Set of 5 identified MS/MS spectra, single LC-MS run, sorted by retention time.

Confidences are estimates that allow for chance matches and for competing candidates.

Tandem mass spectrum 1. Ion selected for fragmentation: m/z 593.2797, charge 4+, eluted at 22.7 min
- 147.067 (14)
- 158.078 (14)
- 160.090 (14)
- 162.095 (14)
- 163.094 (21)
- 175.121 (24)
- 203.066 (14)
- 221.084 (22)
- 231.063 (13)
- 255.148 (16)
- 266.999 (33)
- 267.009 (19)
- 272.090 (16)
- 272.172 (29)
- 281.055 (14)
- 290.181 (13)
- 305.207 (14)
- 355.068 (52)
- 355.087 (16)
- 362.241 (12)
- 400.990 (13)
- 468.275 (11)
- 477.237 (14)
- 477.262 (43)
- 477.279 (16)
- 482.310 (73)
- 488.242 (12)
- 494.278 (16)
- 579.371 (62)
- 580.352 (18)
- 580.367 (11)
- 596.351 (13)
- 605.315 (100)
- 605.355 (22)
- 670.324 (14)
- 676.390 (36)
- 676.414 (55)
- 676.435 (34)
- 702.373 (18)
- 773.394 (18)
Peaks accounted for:
175.121 y1
272.172 y2
482.310 y4
579.371 y5
290.181 y5++
676.414 y6
362.241 b1
477.262 b2
605.315 b3
702.373 b4
773.394 b5
255.148 y2-NH3
203.066 internal SD
231.063 internal DD
Likeliest peptide: (itraq8)-GDQPAASSDSDDDEPPPLPR
Certainty: 99%
Elemental formula: C91[13C]7H152N27[15N]O40
Error: -1.2 ppm
Share of listed intensity explained: 50%
Observed mass: 2369.090 Da
Order taken from the database: A6-E14, P17-L18

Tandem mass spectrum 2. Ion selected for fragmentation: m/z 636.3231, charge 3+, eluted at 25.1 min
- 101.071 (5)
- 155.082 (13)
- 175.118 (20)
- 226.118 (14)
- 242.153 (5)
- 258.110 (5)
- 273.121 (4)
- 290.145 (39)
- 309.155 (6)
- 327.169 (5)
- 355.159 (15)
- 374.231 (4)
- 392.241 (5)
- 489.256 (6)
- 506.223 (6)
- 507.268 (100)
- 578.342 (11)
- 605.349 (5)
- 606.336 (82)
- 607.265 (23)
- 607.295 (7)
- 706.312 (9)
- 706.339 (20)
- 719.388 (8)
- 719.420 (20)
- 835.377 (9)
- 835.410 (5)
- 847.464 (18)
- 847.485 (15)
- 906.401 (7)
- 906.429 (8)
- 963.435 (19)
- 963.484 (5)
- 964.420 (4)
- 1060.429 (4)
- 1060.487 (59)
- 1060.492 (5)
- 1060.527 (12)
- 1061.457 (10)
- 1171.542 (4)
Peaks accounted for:
175.118 y1
290.145 y2
506.223 y4
607.265 y5
706.339 y6
835.377 y7
906.429 y8
963.435 y9
1060.492 y10
392.241 b1
507.268 b2
606.336 b3
719.420 b4
847.485 b5
273.121 y2-NH3
1171.542 y11-NH3
489.256 b2-H2O
578.342 a3
155.082 internal PG
226.118 internal QP
258.110 internal GAE
355.159 internal PGAE
101.071 immonium Q
Likeliest peptide: (itraq8)-SDVLQPGAEVTTDDR
Certainty: 99%
Elemental formula: C72[13C]7H131N22[15N]O31
Error: -5.9 ppm
Share of listed intensity explained: 72%
Observed mass: 1905.947 Da
Order taken from the database: T12-D13

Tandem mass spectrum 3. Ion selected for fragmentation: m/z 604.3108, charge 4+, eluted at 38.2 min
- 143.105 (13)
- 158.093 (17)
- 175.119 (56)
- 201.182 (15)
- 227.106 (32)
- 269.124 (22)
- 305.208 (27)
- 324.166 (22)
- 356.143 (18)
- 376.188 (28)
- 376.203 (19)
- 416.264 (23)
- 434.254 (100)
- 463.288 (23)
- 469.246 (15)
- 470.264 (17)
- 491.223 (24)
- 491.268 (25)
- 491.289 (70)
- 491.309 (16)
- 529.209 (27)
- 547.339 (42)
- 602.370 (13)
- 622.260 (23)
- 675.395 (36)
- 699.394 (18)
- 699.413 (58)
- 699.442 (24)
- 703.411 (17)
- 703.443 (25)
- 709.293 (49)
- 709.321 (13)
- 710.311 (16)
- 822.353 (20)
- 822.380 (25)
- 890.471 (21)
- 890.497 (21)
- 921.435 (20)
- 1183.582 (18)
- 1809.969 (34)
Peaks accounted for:
175.119 y1
416.264 y4
602.370 y6
699.413 y7
1183.582 y11
491.289 b1
703.443 b3
158.093 y1-NH3
463.288 a1
269.124 internal PGGG
356.143 internal EPE
529.209 internal PGGGME
Likeliest peptide: (itraq8)-WIVPGGGMEPEEEPSVAAVR
Certainty: 90%
Elemental formula: C100[13C]7H168N27[15N]O33S
Error: -4.7 ppm
Share of listed intensity explained: 34%
Observed mass: 2413.214 Da
Order taken from the database: I2-V3, P4-E9, P10-E13, S15-V16, A17-V19
Further peaks fit a co-eluting peptide: (itraq8)-ELQSQISDTSVVLSMDNSR (4+, m/z 604.06): y4 491.223, b2 547.339, y5 622.260, b3 675.395, y6 709.293, y7 822.380

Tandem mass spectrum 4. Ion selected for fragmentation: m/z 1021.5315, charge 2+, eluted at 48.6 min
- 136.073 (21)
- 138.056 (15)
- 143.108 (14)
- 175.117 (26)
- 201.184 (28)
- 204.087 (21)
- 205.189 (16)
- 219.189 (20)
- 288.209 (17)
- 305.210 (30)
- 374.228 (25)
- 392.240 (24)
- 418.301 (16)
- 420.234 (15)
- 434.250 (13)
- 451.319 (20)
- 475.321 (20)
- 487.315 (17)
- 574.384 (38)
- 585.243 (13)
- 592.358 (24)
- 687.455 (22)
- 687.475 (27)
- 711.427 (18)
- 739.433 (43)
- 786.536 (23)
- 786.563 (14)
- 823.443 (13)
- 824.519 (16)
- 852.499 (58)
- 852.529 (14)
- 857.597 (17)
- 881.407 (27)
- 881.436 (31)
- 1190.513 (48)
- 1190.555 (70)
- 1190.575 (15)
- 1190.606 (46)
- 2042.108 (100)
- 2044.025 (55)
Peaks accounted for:
175.117 y1
881.407 y7
1190.555 y10
392.240 b1
592.358 b3
739.433 b4
852.499 b5
487.315 b2-H2O
711.427 a4
305.210 tag ion
Likeliest peptide: (itraq8)-SISFIPPDGEFELMR
Certainty: 90%
Elemental formula: C86[13C]7H144N21[15N]O27S
Error: -0.6 ppm
Share of listed intensity explained: 31%
Observed mass: 2041.048 Da
Order taken from the database: I2-S3, P6-D8, G9-M14

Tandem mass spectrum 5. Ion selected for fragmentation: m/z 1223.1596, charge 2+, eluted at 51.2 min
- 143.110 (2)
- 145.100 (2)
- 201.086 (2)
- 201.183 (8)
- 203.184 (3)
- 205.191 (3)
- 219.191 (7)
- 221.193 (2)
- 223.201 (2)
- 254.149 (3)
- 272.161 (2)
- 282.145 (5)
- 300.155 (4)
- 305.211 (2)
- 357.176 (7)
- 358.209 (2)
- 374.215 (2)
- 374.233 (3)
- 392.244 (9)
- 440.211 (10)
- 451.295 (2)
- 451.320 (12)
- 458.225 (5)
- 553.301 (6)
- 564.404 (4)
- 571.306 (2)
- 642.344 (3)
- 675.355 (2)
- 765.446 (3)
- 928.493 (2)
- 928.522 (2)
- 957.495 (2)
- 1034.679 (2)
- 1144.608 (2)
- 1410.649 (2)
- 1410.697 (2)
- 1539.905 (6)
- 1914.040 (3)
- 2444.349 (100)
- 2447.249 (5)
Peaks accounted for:
675.355 y6
1144.608 y11
392.244 b1
765.446 b4
305.211 tag ion
Likeliest peptide: (itraq8)-SPYLYPLYGLGELPQGFAR
Certainty: 90%
Elemental formula: C110[13C]7H173N26[15N]O30
Error: -0.0 ppm
Share of listed intensity explained: 7%
Observed mass: 2444.305 Da
Order taken from the database: P2-L4, Y5-Y8, G9-L13, P14-R19

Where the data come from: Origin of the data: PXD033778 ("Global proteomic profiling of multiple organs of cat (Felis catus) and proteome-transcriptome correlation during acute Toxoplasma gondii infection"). organism=Felis catus. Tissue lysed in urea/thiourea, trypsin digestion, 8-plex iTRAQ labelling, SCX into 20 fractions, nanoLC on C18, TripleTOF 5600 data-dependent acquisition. Sample details: time: 7 days post-infection. Proteins were digested with trypsin. Source instrument: TripleTOF 5600.